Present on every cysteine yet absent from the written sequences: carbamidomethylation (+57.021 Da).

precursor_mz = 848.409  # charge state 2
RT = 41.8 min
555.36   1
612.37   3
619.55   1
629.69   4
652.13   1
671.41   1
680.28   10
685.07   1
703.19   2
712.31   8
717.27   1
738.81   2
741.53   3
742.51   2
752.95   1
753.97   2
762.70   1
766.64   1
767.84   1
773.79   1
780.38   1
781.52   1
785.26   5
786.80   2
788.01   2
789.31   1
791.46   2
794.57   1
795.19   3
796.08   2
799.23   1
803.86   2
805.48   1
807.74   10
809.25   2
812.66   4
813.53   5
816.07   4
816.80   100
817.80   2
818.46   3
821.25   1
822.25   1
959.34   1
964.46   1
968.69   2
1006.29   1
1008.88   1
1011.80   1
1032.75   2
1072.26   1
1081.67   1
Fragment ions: b8 (791.46); y5-NH3 (612.37)
Possible identities:
1. ASDLFLGSM[Oxidation]EPSRNR	very likely

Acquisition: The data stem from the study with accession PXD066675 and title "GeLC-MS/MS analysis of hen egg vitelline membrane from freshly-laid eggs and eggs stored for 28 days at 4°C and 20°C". Biological source: Gallus gallus. Sample details: strain: Lohmann Tradition laying hens; material: egg vitelline membrane; time: 28 days storage; treatment: storage at 4 °C. Digestion: trypsin. What were the spectra measured on? LTQ Orbitrap Velos. Low-resolution MS/MS; allow 0.5 m/z on fragment masses.